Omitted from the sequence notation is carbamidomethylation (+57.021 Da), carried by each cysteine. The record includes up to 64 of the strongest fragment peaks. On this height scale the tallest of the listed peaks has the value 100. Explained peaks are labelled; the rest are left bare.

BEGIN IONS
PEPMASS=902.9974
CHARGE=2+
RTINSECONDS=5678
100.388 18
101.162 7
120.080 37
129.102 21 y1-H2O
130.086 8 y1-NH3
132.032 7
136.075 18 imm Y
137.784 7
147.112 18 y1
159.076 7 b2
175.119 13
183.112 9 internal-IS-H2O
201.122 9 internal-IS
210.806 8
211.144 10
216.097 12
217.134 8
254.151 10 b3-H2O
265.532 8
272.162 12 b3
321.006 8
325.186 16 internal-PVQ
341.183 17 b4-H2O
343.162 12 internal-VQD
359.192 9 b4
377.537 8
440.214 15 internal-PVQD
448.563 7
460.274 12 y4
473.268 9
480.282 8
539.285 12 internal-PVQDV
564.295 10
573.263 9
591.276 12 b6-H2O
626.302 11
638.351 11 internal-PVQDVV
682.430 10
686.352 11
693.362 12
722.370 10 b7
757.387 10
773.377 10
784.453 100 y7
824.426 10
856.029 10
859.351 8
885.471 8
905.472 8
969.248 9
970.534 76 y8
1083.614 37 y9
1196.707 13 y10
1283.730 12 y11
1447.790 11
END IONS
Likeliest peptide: SAISYSLLWPVQDVVK 0.99
Modifications: none | Molecular formula: C85H133N19O24 | Theoretical neutral mass: 1803.9771 Da | Mass error: +1.8 ppm | Explained intensity: 60% | Cleavages seen: 10 of 15 | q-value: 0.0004 | Neutral mass: 1803.980 Da | Stretches of unproven order: S1-A2, P10-Q12, D13-V15

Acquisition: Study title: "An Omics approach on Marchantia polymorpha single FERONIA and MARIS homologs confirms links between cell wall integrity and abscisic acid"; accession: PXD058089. This sample is of Marchantia polymorpha origin. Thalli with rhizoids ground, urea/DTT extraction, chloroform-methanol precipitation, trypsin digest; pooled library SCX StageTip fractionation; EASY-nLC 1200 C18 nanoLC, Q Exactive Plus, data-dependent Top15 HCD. Recorded for this sample: run type: fraction series; material: thallus with rhizoids; pooled conditions: Tak-1, Tak-2, Mpfer-1, Mpmri-1; extract: strong cation exchange fractionation; fraction: SCX fraction 6. The digestion used trypsin. Instrument used: Q Exactive Plus. Fragmentation used: HCD.